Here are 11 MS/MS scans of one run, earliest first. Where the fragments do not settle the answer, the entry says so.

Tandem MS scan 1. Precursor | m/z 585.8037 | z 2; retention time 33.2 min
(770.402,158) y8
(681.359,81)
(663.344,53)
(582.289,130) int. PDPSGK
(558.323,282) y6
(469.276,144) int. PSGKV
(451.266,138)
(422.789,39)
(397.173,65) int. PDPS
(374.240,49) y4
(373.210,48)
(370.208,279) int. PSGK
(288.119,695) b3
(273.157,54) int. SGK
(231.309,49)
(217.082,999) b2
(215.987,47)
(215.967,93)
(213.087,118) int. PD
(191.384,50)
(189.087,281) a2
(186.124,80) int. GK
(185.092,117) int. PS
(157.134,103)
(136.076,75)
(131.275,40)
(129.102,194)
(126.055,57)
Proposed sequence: SEAIPDPSGKVA
ID confidence: 0.90

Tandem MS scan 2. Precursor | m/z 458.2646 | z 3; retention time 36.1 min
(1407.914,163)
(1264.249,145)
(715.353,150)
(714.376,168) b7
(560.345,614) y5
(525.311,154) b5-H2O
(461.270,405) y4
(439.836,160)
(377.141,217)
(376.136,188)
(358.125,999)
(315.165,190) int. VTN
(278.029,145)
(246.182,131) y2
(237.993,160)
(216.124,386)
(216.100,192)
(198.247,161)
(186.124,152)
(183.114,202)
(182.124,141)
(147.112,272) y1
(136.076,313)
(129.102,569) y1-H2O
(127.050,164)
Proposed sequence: KELATNGVVTNVK
ID confidence: 0.90

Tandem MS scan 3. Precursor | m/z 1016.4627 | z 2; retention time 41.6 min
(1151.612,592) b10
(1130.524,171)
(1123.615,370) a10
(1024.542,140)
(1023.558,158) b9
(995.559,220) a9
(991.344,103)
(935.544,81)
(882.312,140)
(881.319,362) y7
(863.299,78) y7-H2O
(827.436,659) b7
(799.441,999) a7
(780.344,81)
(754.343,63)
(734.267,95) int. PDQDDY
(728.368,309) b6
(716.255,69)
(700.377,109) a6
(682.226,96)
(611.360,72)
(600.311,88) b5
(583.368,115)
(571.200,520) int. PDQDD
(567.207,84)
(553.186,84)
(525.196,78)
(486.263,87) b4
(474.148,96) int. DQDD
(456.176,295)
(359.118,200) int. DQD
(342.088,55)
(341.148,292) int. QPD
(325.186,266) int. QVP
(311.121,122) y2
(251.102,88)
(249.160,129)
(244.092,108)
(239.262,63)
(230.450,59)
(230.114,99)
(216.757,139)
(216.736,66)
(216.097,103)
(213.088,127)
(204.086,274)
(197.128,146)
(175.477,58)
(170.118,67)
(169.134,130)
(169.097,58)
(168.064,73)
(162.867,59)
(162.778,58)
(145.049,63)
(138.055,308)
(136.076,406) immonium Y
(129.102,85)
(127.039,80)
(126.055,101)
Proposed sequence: SELRNQVPVQPDQDDYE
ID confidence: 0.85

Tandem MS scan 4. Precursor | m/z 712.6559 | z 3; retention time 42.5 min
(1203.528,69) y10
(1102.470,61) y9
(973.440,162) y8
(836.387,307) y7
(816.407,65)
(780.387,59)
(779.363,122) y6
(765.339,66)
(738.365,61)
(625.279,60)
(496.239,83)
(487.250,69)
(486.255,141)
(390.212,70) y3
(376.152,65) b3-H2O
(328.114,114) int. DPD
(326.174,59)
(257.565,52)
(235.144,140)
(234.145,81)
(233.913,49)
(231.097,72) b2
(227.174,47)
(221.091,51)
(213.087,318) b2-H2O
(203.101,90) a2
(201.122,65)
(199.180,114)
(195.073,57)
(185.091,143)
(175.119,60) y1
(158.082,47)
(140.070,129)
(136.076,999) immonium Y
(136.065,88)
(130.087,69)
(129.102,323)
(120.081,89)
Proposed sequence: ETYVDPDLTEHGPYEQSR
ID confidence: 0.90

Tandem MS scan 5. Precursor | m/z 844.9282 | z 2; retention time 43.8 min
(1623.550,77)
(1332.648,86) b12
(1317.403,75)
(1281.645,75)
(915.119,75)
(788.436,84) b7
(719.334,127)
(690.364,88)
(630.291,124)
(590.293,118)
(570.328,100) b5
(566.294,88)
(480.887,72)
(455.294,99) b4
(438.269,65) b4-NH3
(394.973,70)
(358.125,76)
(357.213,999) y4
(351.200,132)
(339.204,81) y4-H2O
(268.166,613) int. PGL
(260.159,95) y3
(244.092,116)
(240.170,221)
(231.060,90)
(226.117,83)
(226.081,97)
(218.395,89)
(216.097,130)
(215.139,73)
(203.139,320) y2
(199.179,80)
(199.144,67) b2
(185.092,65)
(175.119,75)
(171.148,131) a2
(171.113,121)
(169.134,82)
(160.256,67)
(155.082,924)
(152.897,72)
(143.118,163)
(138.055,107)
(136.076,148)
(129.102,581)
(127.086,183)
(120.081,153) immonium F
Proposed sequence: VVKQDFAEATNEPGLA
ID confidence: 0.90

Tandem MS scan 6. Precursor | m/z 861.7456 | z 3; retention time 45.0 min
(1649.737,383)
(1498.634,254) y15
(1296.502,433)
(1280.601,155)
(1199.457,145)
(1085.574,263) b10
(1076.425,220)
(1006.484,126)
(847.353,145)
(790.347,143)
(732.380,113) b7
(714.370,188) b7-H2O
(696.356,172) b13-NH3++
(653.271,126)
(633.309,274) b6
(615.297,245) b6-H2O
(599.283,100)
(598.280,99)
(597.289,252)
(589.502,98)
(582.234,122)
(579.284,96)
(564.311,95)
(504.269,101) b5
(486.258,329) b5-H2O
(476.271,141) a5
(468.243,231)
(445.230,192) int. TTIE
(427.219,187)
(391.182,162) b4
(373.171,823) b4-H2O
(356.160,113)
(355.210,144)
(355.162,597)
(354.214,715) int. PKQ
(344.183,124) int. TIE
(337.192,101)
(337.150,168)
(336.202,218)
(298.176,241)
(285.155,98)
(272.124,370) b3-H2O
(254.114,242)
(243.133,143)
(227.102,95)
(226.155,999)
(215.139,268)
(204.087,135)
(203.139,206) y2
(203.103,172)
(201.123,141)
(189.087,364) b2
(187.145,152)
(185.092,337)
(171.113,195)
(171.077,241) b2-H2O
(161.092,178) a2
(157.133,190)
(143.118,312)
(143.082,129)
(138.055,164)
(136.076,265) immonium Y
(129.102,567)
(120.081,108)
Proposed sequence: STTTIEVPKQPPEEEAHGGGDYGLA
ID confidence: 0.90

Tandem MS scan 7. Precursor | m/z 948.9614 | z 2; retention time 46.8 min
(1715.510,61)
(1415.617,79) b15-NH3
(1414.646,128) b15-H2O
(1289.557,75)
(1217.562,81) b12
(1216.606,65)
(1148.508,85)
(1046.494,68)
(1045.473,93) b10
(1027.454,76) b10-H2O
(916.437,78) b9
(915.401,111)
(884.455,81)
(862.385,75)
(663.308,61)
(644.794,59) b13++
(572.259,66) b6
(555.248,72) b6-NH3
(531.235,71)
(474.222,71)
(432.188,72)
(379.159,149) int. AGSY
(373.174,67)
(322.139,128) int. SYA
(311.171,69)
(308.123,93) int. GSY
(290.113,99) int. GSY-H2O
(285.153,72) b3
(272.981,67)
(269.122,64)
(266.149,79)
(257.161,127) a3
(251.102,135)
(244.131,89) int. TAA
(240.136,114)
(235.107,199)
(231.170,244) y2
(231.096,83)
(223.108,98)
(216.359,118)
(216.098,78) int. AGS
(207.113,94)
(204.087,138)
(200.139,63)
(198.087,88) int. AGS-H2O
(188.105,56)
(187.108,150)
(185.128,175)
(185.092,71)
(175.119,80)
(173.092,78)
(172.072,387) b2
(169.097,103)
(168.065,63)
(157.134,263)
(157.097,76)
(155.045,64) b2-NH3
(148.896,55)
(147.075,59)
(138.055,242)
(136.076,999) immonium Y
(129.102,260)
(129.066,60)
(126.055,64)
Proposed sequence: GNIGTEDKTETAAGSYALV
ID confidence: 0.90

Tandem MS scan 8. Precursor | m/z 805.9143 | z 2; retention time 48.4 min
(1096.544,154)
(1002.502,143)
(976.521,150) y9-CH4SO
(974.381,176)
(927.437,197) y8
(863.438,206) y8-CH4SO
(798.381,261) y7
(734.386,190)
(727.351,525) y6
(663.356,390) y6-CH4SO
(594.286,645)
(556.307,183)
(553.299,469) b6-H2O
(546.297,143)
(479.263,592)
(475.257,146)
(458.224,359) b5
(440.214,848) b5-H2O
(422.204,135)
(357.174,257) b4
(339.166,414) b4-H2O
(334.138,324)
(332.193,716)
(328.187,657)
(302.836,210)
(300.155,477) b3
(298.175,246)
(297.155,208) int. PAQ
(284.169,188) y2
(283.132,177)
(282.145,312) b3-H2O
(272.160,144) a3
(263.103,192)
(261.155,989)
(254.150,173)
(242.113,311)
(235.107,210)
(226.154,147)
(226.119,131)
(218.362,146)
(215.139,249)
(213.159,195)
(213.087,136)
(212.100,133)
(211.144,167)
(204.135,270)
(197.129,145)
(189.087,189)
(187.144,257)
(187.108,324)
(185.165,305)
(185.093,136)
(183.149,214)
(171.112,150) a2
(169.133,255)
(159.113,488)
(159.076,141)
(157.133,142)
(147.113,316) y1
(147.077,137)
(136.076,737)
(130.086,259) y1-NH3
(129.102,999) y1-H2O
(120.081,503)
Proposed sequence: [Formyl]-GLTGTLIEAPAQM[Oxidation]HK
ID confidence: 0.70
Runners-up: GLT[Formyl]GTLIEAPAQM[Oxidation]HK (0.20)
These differ only in where the modification sits.

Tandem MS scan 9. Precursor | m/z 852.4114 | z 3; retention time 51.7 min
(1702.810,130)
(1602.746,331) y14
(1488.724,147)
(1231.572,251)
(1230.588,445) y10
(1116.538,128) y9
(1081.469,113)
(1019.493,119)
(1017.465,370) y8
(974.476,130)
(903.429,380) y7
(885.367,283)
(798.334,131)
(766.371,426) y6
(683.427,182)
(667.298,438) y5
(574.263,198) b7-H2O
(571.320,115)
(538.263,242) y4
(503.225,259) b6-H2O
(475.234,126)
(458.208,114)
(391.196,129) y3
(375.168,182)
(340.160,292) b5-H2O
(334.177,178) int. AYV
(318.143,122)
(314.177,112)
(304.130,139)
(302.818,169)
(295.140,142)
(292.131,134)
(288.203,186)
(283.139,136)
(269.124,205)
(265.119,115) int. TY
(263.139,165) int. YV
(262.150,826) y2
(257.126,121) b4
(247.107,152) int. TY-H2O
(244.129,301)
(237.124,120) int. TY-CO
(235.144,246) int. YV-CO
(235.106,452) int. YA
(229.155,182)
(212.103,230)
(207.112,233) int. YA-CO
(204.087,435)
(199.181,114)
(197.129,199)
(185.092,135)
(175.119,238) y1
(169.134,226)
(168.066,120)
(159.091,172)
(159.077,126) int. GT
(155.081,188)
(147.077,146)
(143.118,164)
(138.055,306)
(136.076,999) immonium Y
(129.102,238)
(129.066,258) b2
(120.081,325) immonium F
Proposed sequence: AGAGTYAYVVDSGINVNHVEFESR
ID confidence: 0.99

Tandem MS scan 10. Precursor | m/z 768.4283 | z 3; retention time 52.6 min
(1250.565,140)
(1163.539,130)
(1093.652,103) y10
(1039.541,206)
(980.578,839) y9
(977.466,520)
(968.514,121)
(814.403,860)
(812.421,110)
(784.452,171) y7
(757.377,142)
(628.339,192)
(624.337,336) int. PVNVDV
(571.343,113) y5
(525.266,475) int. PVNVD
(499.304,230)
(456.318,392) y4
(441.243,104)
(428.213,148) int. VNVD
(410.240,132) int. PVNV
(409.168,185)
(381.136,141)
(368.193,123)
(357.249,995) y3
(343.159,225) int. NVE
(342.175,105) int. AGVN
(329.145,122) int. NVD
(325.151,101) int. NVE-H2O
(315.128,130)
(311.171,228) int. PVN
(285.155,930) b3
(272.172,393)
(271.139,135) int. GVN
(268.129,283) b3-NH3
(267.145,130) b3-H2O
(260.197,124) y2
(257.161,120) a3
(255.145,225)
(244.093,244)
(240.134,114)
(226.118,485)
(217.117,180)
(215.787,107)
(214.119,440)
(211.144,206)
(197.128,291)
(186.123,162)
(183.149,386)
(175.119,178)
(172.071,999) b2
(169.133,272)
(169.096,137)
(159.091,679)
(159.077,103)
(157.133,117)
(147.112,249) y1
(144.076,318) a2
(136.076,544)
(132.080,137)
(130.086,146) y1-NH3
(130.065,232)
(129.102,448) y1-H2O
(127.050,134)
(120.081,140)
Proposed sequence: NGLAGVNVENNKIPVNVDVPIK
ID confidence: 0.90

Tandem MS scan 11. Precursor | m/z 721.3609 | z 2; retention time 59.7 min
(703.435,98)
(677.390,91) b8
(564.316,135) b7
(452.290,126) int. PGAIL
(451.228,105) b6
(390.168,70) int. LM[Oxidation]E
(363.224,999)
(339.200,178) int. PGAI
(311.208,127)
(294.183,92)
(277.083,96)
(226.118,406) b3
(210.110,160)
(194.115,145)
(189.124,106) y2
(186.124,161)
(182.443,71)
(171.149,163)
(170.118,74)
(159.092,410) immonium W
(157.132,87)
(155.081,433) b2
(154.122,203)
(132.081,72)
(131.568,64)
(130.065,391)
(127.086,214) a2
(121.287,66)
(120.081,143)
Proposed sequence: GPAPGAILM[Oxidation]EWNVA
ID confidence: 0.85

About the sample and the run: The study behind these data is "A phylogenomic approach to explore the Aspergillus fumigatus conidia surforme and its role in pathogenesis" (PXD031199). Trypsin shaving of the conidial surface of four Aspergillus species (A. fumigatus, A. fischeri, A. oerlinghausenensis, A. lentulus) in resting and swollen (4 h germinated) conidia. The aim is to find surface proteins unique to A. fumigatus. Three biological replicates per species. Experimental condition: material: conidial surface peptides (trypsin shaving); medium: potato dextrose agar. Enzyme: trypsin. Recorded on Q Exactive HF.